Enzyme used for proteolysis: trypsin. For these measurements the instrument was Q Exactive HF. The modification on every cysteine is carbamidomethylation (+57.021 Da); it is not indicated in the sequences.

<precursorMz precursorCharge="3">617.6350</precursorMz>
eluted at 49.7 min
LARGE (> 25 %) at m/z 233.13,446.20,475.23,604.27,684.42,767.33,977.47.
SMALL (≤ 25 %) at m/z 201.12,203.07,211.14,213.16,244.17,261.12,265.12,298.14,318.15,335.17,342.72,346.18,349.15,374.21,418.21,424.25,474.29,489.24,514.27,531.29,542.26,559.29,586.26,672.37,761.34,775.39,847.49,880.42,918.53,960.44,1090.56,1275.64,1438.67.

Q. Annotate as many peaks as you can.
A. int(SL) = 201.12, b2 = 203.07, int(LP) = 211.14, int(PY-CO) = 233.13, int(PY) = 261.12, b3-H2O = 298.14, int(PYG) = 318.15, y3 = 346.18, int(YGQ) = 349.15, int(LPY) = 374.21, int(PYGQ) = 446.20, y4 = 475.23, y8 2+ = 489.24, int(PYGQL) = 559.29, y5-H2O = 586.26, y5 = 604.27, b7 = 761.34, y6 = 767.33, y7 = 880.42, y8-NH3 = 960.44, y8 = 977.47, y9 = 1090.56, y11 = 1275.64

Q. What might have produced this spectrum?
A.
  DSLPYGQLPLYEEGNR - very high, 99%

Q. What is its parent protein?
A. glutathione transferase (LOC113510337, A0A6J1W9D2), residues 45 to 60.